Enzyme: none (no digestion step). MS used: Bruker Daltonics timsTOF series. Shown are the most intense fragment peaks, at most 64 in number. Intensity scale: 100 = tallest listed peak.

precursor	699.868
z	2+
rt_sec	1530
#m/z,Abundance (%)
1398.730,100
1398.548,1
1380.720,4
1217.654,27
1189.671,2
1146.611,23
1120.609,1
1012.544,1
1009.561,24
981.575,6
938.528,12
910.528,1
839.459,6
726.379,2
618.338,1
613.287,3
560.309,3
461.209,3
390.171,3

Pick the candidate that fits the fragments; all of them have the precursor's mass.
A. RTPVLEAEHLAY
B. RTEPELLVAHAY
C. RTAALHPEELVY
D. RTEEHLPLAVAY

B

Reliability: 0.99
Peak annotations: {"precursor": 1398.730, "b_11": 1217.654, "b_9": 1009.561, "b_10": 1146.611, "b_8": 938.528, "b_7": 839.459, "a_9": 981.575, "y_3": 390.171, "y_4": 461.209, "b_5": 613.287, "a_11": 1189.671, "b_6": 726.379, "a_8": 910.528, "y_9": 1012.544}